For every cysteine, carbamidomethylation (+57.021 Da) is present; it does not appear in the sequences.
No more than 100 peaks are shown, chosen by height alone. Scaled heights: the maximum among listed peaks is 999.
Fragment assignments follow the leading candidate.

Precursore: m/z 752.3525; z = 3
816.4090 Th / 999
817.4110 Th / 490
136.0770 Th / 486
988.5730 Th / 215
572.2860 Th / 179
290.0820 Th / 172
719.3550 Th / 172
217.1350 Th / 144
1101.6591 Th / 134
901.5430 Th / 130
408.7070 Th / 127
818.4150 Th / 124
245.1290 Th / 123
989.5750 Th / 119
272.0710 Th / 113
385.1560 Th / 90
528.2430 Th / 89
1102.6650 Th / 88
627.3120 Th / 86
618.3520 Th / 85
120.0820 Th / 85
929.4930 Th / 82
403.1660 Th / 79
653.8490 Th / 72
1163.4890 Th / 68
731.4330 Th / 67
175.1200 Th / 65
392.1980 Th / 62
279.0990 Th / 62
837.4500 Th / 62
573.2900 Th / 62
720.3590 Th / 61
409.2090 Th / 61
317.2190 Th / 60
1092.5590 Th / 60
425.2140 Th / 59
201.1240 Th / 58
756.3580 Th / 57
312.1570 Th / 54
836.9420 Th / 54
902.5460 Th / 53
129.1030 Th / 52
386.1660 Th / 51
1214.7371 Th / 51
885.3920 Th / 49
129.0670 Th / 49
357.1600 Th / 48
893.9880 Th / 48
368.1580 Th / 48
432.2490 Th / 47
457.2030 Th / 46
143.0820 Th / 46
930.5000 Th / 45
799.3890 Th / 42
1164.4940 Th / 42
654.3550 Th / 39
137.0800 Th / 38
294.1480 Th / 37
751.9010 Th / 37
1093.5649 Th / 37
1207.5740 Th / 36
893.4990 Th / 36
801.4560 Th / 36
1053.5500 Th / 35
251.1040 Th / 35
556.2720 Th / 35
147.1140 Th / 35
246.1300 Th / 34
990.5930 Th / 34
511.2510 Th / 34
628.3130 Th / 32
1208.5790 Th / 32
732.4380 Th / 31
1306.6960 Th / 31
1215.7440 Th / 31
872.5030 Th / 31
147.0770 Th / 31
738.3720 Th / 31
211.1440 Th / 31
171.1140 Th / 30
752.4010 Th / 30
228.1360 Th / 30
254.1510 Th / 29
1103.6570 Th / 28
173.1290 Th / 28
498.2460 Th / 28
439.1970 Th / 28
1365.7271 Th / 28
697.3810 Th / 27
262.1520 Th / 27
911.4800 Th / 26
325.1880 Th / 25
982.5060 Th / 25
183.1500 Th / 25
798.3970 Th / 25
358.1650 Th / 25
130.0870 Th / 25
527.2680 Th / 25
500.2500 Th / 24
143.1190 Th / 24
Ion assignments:
* 120.08 = F immonium
* 129.07 = GA internal
* 136.08 = Y immonium
* 137.08 = Y immonium 13C
* 143.08 = b(2)
* 143.12 = AV-CO internal
* 171.11 = AV internal
* 175.12 = y(1)
* 183.15 = LP-CO internal
* 211.14 = LP internal
* 245.13 = y(2)-NH3
* 246.13 = y(2)-NH3 13C
* 251.10 = YS internal
* 262.15 = y(2)
* 279.10 = YD internal
* 358.17 = VEE internal
* 368.16 = b(5)-H2O
* 386.17 = b(5)
* 392.20 = PFF internal
* 408.71 = y(6)++
* 409.21 = y(6)++ 13C
* 425.21 = y(3)
* 439.20 = b(6)-H2O
* 457.20 = b(6)
* 500.25 = a(7)
* 528.24 = b(7)
* 572.29 = y(4)
* 573.29 = y(4) 13C
* 627.31 = b(8)
* 628.31 = b(8) 13C
* 719.36 = y(5)
* 720.36 = y(5) 13C
* 756.36 = b(9)
* 798.40 = y(6)-H2O
* 799.39 = y(6)-NH3
* 816.41 = y(6)
* 817.41 = y(6) 13C
* 818.42 = y(6) 13C2
* 885.39 = b(10)
* 911.48 = y(7)-H2O
* 929.49 = y(7)
* 930.50 = y(7) 13C
* 1092.56 = y(8)
* 1093.56 = y(8) 13C
* 1163.49 = b(12)
* 1164.49 = b(12) 13C
* 1207.57 = y(9)
* 1208.58 = y(9) 13C
Candidates, best first:
1. AAEGGAAVEEYDYLPFFYSR, probability 99%
Modified residues: none
Molecular formula: C105H143N23O33
Calculated monoisotopic mass: 2254.0219 Da
Mass error: +6.1 ppm
Neutral mass: 2254.036 Da

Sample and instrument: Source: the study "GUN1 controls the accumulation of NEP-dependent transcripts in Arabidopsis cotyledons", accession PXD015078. Sample origin: Arabidopsis thaliana. The sample: strain: Col-0; genotype: wild type; material: seedlings (cotyledons); treatment: lincomycin; time: 6 days after sowing; extract: soluble protein fraction. The protein sample was treated with trypsin for digestion. These spectra were measured on Q Exactive.